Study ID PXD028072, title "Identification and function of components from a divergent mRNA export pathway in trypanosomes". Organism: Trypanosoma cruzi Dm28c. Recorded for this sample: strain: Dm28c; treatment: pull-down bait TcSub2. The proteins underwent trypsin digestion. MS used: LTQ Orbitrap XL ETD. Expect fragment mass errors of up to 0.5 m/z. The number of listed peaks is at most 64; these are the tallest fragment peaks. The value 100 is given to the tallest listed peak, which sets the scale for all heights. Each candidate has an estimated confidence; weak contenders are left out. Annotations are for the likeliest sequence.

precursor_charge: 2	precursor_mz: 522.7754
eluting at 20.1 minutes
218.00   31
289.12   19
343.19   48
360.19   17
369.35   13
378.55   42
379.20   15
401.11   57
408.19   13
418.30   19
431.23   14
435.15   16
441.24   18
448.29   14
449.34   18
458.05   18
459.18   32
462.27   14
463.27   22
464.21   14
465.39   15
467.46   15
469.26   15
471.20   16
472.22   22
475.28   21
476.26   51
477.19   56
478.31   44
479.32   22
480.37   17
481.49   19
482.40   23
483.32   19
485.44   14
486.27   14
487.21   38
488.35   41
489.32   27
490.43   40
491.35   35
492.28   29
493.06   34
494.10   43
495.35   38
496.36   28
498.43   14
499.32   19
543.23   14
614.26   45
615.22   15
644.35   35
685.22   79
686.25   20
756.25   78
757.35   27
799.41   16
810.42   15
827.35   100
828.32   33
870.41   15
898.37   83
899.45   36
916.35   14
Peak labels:
m/z 218.00: y2 +AK
m/z 289.12: y3 +A
m/z 360.19: y4 +A
m/z 431.23: y5 +A
m/z 644.35: y8 +AAA
m/z 401.11: b3 +RED
m/z 472.22: b4 +A
m/z 543.23: b5 +A
m/z 614.26: b6 +A
m/z 685.22: b7 +A
m/z 756.25: b8 +A
m/z 827.35: b9 +A
m/z 898.37: b10 +A
m/z 870.41: y10-H2O or a10
m/z 615.22: b6+i
m/z 686.25: b7+i
m/z 757.35: b8+i
m/z 828.32: b9+i
m/z 899.45: b10+i
Best hit: REDAAAAAAAK - near certain, 99%
Modifications: none | Monoisotopic mass: 1043.5360 Da | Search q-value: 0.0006 | Neutral mass: 1043.536 Da | Order not fixed by the main ion series: R1-D3